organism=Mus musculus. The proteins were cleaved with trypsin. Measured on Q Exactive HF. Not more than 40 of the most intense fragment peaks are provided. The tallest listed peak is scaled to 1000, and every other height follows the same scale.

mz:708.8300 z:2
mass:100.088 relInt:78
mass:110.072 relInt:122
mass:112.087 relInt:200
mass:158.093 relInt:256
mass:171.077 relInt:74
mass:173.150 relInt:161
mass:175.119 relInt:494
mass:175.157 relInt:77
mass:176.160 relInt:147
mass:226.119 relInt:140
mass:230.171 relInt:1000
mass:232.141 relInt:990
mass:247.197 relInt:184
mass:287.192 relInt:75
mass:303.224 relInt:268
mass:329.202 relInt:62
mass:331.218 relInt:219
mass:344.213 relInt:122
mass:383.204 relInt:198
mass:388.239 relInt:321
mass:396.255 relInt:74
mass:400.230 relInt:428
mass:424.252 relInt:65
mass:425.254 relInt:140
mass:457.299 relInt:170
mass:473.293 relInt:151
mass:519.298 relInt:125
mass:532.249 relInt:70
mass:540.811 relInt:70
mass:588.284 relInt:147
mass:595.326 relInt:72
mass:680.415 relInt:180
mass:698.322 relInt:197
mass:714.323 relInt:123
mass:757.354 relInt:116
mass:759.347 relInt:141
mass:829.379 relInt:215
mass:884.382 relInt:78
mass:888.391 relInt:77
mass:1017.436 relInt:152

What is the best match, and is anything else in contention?
[TMT6plex]-NEDGNEEPGAR - 90%

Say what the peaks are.
y1 = 175.12 | y4 = 400.23 | y8 = 829.38 | b1 = 344.21 | b3 = 588.28 | b5 = 759.35 | b6 = 888.39 | b7 = 1017.44 | y1-NH3 = 158.09 | y4-NH3 = 383.20 | int PGA = 226.12 | immonium R-NH3 = 112.09 | intact tag = 230.17

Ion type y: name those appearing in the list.
y1, y4 and y8.

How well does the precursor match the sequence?
Against the calculated m/z of 708.8313, the error is -1.8 ppm.

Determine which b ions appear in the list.
b1, b3, b5, b6 and b7.